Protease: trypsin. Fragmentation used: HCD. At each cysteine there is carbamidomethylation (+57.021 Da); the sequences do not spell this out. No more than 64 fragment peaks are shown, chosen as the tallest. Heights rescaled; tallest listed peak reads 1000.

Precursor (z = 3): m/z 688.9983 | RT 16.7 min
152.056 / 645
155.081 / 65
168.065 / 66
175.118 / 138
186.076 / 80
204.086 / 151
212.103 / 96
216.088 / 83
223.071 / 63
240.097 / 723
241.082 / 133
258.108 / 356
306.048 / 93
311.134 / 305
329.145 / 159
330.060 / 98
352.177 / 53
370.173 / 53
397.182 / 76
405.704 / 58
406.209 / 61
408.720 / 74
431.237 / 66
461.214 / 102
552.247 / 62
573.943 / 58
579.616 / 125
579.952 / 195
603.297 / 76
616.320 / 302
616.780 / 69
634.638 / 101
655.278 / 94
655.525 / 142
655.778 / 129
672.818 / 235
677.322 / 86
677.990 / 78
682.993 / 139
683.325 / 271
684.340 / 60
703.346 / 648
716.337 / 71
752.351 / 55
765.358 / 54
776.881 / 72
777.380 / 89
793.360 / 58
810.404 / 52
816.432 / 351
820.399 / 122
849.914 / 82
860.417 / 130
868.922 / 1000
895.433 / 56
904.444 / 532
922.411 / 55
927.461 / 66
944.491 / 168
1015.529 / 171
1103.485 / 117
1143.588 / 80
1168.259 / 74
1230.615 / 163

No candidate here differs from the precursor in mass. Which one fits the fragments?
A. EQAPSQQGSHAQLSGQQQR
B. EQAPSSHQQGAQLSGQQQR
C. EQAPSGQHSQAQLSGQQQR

C, i.e. EQAPSGQHSQAQLSGQQQR.

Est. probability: 0.99
Peaks accounted for: y1 175.118, b2-H2O 240.097, b2-NH3 241.082, b2 258.108, b3-H2O 311.134, b3 329.145, y6(2+) 352.177, int(PSGQ) 370.173, y7(2+) 408.720, y3 431.237, b6-H2O 552.247, y16(3+) 579.616, y16(3+) isotope 579.952, y17(3+) 603.297, y5 616.320, b13-H2O(2+) 672.818, precursor-H2O(3+) 682.993, precursor-NH3(3+) 683.325, y12(2+) 684.340, y6 703.346, b14-H2O(2+) 716.337, y14(2+) 776.881, y14(2+) isotope 777.380, y7 816.432, y15(2+) 820.399, y16-NH3(2+) 860.417, y16(2+) 868.922, y17-H2O(2+) 895.433, y17(2+) 904.444, y8-NH3 927.461, y8 944.491, y9 1015.529, b11-H2O 1103.485, y10 1143.588, y11 1230.615